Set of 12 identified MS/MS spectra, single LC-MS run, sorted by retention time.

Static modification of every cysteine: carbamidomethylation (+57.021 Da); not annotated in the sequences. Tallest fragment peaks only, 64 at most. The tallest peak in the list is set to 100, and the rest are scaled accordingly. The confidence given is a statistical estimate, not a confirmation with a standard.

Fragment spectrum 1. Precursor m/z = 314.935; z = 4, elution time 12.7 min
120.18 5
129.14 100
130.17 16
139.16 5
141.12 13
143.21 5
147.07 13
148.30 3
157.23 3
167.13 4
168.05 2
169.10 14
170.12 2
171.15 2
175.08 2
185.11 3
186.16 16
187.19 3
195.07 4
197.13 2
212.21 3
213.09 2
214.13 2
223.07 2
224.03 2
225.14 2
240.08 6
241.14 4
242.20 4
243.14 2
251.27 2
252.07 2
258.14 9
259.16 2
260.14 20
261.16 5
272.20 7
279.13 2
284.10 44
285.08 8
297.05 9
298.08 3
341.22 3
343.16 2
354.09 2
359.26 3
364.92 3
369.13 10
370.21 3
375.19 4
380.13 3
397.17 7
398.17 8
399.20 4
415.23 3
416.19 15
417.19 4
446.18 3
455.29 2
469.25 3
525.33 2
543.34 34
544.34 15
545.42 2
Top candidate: KETGIGKPADLK (near certain)
Mods: none
Chemical formula: C55H97N15O18
Calculated monoisotopic mass: 1255.7136 Da
Cleavages seen: 8 of 11
Species: Methylorubrum extorquens
Stretches of unproven order: K1-E2, I5-K7
Explained peaks: 147.07 y1 | 260.14 y2 | 375.19 y3 | 446.18 y4 | 543.34 y5 | 258.14 b2 | 359.26 b3 | 416.19 b4 | 129.14 y1-H2O | 525.33 y5-H2O | 240.08 b2-H2O | 398.17 b4-H2O | 417.19 b4 13C | 544.34 y5 13C

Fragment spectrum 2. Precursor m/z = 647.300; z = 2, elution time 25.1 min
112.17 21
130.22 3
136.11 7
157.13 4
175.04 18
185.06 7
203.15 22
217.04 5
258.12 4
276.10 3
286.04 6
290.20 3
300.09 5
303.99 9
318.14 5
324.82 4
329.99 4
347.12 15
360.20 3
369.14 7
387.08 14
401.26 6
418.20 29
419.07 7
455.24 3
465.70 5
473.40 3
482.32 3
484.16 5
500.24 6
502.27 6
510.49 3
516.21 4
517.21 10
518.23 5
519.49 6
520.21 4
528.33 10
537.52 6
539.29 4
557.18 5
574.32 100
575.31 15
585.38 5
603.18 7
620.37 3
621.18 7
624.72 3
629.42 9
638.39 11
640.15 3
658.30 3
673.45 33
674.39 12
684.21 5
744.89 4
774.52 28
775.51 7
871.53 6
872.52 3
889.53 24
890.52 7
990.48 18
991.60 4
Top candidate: SDTTDTVGVAGDR (near certain)
Mods: none
Chemical formula: C50H84N16O24
Calculated monoisotopic mass: 1292.5844 Da
Cleavages seen: 10 of 12
Species: Methylorubrum extorquens
Stretches of unproven order: S1-D2, D12-R13
Explained peaks: 290.20 y2 | 347.12 y3 | 418.20 y4 | 517.21 y5 | 574.32 y6 | 673.45 y7 | 774.52 y8 | 889.53 y9 | 990.48 y10 | 203.15 b2 | 303.99 b3 | 520.21 b5 | 621.18 b6 | 157.13 y1-H2O | 401.26 y4-NH3 | 500.24 y5-NH3 | 557.18 y6-NH3 | 871.53 y9-H2O | 185.06 b2-H2O | 286.04 b3-H2O | 387.08 b4-H2O | 502.27 b5-H2O | 603.18 b6-H2O | 276.10 a3 | 175.04 y1 or a2 | 638.39 p-H2O++ | 419.07 y4 13C | 575.31 y6 13C | 674.39 y7 13C | 775.51 y8 13C | 890.52 y9 13C | 991.60 y10 13C

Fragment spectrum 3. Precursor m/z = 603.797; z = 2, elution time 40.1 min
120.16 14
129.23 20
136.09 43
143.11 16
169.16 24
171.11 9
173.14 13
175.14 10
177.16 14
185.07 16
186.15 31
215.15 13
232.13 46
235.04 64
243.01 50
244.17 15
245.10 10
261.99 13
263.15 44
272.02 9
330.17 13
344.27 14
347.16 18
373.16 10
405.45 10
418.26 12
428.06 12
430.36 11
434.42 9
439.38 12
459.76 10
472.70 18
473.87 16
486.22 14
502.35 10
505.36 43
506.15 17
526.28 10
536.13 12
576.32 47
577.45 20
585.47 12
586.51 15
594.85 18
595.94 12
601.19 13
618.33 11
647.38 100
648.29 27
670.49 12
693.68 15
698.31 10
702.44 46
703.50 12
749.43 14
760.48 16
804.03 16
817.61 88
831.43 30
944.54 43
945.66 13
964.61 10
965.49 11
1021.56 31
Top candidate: GQGFGLAASADGR (near certain)
Mods: none
Chemical formula: C50H79N17O18
Calculated monoisotopic mass: 1205.5789 Da
Cleavages seen: 11 of 12
Stretches of unproven order: G1-Q2
Explained peaks: 175.14 y1 | 232.13 y2 | 347.16 y3 | 418.26 y4 | 505.36 y5 | 576.32 y6 | 647.38 y7 | 760.48 y8 | 817.61 y9 | 964.61 y10 | 1021.56 y11 | 186.15 b2 | 702.44 b8 | 330.17 y3-NH3 | 169.16 b2-NH3 | 373.16 b4-NH3 | 215.15 a3 or y2-NH3 | 594.85 p-H2O++ | 120.16 Imm-F | 577.45 y6 13C | 648.29 y7 13C | 703.50 b8 13C

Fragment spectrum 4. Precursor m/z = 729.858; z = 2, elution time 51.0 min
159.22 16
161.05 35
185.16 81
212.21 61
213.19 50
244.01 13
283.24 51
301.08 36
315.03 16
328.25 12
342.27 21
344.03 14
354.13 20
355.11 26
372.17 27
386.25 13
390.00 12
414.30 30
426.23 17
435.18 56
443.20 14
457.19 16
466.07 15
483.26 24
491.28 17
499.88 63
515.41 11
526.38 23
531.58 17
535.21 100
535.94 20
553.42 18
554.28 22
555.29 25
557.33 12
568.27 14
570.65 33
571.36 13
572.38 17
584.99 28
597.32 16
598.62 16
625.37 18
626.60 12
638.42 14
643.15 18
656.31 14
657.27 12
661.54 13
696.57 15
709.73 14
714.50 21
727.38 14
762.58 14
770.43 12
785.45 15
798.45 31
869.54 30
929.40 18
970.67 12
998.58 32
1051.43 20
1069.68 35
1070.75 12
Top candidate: LVEDQAAAAEAAGTAA (near certain)
Mods: none
Chemical formula: C60H99N17O25
Calculated monoisotopic mass: 1457.6998 Da
Cleavages seen: 9 of 15
Species: Methylorubrum extorquens
Stretches of unproven order: L1-E3, Q5-A6, A12-T14
Explained peaks: 161.05 y2 | 342.27 b3 | 457.19 b4 | 656.31 b6 | 727.38 b7 | 798.45 b8 | 869.54 b9 | 998.58 b10 | 1069.68 b11 | 785.45 y10-H2O | 568.27 b5-NH3 | 638.42 b6-H2O | 185.16 a2 | 557.33 a5 | 770.43 a8 | 1070.75 b11 13C

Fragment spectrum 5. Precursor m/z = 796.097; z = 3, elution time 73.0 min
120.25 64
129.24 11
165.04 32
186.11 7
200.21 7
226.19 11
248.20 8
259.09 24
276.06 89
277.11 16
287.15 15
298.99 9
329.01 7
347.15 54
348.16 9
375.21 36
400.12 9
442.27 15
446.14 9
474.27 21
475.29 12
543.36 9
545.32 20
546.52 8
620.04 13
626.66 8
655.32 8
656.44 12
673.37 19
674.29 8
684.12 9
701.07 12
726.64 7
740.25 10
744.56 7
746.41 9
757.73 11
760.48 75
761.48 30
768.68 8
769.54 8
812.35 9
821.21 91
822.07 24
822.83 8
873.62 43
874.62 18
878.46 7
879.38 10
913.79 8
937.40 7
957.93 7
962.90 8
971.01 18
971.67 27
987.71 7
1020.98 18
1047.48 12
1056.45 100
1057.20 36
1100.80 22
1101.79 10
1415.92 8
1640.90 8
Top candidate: FQAVNADPKSEVNLLSQAVVTR (near certain)
Mods: none
Chemical formula: C104H172N30O34
Calculated monoisotopic mass: 2385.2652 Da
Cleavages seen: 14 of 21
Stretches of unproven order: F1-A3, P8-K9, S10-V12, V20-R22
Explained peaks: 375.21 y3 | 474.27 y4 | 545.32 y5 | 673.37 y6 | 760.48 y7 | 873.62 y8 | 1100.80 y10 | 1415.92 y13 | 1640.90 y15 | 821.21 y15++ | 878.46 y16++ | 913.79 y17++ | 971.01 y18++ | 1020.98 y19++ | 347.15 b3 | 446.14 b4 | 746.41 b7 | 701.07 b13++ | 757.73 b14++ | 655.32 y6-H2O | 329.01 b3-H2O | 543.36 b5-NH3 | 248.20 a2 | 259.09 b2-NH3 or y2-NH3 | 276.06 y2 or b2 | 1056.45 y20++ or b20++ | 120.25 Imm-F | 546.52 y5 13C | 674.29 y6 13C | 761.48 y7 13C | 874.62 y8 13C | 1101.79 y10 13C

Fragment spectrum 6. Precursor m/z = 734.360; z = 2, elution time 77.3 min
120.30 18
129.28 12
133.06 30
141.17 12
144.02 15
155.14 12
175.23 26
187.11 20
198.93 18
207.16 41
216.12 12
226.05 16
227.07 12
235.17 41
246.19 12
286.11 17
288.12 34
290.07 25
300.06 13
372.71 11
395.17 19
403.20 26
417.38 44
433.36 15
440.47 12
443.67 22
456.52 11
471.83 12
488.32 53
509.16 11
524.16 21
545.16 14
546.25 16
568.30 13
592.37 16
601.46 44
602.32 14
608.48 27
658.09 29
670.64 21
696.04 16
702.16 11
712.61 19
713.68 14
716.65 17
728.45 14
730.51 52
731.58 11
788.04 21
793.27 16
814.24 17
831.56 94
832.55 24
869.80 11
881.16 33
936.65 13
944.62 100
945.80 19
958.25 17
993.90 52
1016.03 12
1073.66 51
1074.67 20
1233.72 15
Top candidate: SFCELTEIAELR (near certain)
Mods: only the fixed ones
Chemical formula: C63H102N16O22S
Calculated monoisotopic mass: 1466.7075 Da
Cleavages seen: 10 of 11
Stretches of unproven order: S1-F2
Explained peaks: 175.23 y1 | 288.12 y2 | 417.38 y3 | 488.32 y4 | 601.46 y5 | 730.51 y6 | 831.56 y7 | 944.62 y8 | 1073.66 y9 | 1233.72 y10 | 235.17 b2 | 395.17 b3 | 524.16 b4 | 207.16 a2 | 120.30 Imm-F | 602.32 y5 13C | 731.58 y6 13C | 832.55 y7 13C | 945.80 y8 13C | 1074.67 y9 13C

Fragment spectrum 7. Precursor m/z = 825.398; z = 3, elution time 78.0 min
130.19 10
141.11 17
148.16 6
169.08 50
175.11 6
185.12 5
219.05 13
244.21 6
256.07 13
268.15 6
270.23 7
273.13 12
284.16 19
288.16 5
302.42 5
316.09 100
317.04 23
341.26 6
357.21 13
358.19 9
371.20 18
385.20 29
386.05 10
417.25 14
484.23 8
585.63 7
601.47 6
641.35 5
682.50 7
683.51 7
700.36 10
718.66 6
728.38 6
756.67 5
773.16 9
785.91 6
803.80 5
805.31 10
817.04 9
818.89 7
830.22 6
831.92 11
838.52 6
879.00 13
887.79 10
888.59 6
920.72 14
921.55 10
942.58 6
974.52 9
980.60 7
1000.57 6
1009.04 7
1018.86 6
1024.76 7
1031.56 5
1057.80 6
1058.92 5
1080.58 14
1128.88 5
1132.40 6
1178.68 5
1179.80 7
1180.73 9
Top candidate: GSQLSWGQRPAATGDYVPWTPAE (very likely)
Mods: none
Chemical formula: C111H160N30O35
Calculated monoisotopic mass: 2473.1662 Da
Cleavages seen: 8 of 22
Stretches of unproven order: G1-Q3, L4-R9, P10-Y16, P18-W19
Explained peaks: 148.16 y1 | 219.05 y2 | 316.09 y3 | 417.25 y4 | 700.36 y6 | 273.13 b3 | 1000.57 b9 | 838.52 b16++ | 887.79 b17++ | 256.07 b3-NH3 | 641.35 b6-H2O | 879.00 b17-H2O++

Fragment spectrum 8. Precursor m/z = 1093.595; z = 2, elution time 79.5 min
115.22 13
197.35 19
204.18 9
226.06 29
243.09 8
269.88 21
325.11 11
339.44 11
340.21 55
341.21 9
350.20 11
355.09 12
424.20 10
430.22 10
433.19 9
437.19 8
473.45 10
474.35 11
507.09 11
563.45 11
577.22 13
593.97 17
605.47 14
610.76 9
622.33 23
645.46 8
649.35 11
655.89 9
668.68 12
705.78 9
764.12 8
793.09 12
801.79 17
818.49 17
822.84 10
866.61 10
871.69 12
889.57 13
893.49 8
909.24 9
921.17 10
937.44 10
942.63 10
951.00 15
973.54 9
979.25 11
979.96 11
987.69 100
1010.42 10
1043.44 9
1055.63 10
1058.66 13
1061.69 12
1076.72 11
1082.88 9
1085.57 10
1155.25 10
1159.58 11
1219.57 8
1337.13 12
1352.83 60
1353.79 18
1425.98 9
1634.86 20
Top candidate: LVPQNPANPVTLAQAIEGEPK (very likely)
Mods: none
Chemical formula: C97H160N26O31
Calculated monoisotopic mass: 2185.1743 Da
Cleavages seen: 8 of 20
Species: Methylorubrum extorquens
Stretches of unproven order: L1-V2, P3-N5, A7-N8, P9-T11, Q14-E17, G18-K21
Explained peaks: 430.22 y4 | 871.69 y8 | 942.63 y9 | 1055.63 y10 | 1352.83 y13 | 1634.86 y16 | 987.69 y19++ | 649.35 b6 | 1425.98 b14-H2O | 1353.79 y13 13C

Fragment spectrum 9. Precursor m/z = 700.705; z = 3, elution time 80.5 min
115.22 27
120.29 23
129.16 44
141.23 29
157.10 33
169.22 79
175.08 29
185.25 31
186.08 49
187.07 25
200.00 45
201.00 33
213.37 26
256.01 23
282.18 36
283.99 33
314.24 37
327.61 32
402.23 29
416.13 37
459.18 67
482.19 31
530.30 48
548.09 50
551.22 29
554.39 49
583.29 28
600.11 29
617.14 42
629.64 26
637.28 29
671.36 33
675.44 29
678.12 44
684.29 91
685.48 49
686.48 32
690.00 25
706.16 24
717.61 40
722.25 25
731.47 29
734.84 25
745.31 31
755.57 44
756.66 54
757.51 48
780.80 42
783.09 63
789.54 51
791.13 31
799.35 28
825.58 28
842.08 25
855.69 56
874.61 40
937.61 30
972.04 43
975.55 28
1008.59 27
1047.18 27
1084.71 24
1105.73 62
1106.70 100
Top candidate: AQTNAGGAQPVPALFFAGVQR (near certain)
Mods: none
Chemical formula: C94H146N28O27
Calculated monoisotopic mass: 2099.0912 Da
Cleavages seen: 11 of 20
Stretches of unproven order: A1-Q2, T3-G7, P10-V11, L14-F16, V19-Q20
Explained peaks: 175.08 y1 | 402.23 y3 | 459.18 y4 | 530.30 y5 | 937.61 y8 | 1008.59 y9 | 1105.73 y10 | 200.00 b2 | 600.11 b7 | 671.36 b8 | 799.35 b9 | 157.10 y1-H2O | 583.29 b7-NH3 | 120.29 Imm-F

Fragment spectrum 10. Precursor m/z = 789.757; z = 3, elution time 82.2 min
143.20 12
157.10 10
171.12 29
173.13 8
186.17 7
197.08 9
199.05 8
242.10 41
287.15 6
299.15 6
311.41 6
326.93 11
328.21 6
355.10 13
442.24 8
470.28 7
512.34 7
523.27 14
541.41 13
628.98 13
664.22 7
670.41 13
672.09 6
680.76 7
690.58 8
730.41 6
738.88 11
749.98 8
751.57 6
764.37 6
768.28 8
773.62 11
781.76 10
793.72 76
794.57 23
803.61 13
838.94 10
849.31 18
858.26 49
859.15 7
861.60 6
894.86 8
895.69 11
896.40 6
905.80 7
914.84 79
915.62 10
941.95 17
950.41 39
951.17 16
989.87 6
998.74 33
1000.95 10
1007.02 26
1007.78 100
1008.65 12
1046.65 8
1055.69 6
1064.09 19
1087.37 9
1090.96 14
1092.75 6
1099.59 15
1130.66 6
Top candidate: VAAINALEPEISALSDEELRAR (very likely)
Mods: none
Chemical formula: C101H171N29O36
Calculated monoisotopic mass: 2366.2442 Da
Cleavages seen: 8 of 21
Species: Methylorubrum extorquens
Stretches of unproven order: V1-A2, P9-D16, E17-R22
Explained peaks: 773.62 y6 | 793.72 y14++ | 858.26 y15++ | 914.84 y16++ | 950.41 y17++ | 1007.02 y18++ | 171.12 b2 | 242.10 b3 | 355.10 b4 | 157.10 y1-H2O | 523.27 b6-NH3 | 764.37 b8-H2O | 861.60 b9-H2O | 143.20 a2 | 512.34 a6

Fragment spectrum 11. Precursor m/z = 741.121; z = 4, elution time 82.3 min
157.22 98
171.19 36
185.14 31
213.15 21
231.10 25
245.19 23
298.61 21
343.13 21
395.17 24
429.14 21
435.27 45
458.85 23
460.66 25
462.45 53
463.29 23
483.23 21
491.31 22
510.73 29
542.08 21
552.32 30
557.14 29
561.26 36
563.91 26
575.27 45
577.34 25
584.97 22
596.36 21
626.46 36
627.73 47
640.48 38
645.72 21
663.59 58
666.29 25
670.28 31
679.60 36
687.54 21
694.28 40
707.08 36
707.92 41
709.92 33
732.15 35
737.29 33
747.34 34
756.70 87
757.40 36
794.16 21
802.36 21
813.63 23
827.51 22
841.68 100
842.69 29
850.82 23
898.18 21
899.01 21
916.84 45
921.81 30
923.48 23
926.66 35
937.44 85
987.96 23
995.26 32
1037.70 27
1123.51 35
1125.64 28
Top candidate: ALVGREPTLTELGIVSAMWNEHCSYK (near certain)
Mods: only the fixed ones
Chemical formula: C130H205N35O40S2
Calculated monoisotopic mass: 2960.4524 Da
Cleavages seen: 11 of 25
Species: Methylorubrum extorquens
Stretches of unproven order: A1-L2, V3-E6, T8-E11, G13-V15, A17-M18, N20-E21, C23-K26
Explained peaks: 557.14 y4 | 694.28 y5 | 937.44 y7 | 1123.51 y8 | 663.59 y10++ | 707.08 y11++ | 841.68 y14++ | 898.18 y15++ | 747.34 y19+++ | 926.66 y24+++ | 185.14 b2 | 626.46 b6 | 1125.64 b21-H2O++ | 157.22 a2

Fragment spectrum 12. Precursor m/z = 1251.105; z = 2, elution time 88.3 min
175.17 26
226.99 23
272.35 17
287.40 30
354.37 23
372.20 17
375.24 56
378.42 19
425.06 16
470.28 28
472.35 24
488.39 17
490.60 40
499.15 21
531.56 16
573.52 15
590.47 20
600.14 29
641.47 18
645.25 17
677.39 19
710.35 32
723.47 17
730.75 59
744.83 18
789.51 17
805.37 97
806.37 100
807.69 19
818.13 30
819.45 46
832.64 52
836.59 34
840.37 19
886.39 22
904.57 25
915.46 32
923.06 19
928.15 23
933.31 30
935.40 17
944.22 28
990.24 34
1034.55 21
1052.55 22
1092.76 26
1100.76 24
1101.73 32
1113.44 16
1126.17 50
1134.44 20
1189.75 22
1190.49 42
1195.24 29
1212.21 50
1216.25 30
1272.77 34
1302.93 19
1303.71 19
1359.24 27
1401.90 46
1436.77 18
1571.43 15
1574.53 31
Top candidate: ADVLAMEEAGIVIGQAQPMSDAER (very likely)
Mods: none
Chemical formula: C104H173N29O38S2
Calculated monoisotopic mass: 2500.1938 Da
Cleavages seen: 10 of 23
Species: Methylorubrum extorquens
Stretches of unproven order: A1-A5, M6-E7, E8-I11, G14-A16, P18-S20, A22-E23
Explained peaks: 175.17 y1 | 375.24 y3 | 490.60 y4 | 805.37 y7 | 933.31 y8 | 1189.75 y11 | 1302.93 y12 | 1401.90 y13 | 470.28 b5 | 730.75 b7 | 1100.76 b11 | 472.35 y4-H2O | 573.52 a6

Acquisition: Material from Methylorubrum extorquens PA1 was analysed. The sample: strain: PA1; material: bacterial cells. Protease: trypsin. Instrument = Orbitrap Fusion; fragmentation = HCD. Fragment masses are of low resolution, good to about 0.5 m/z.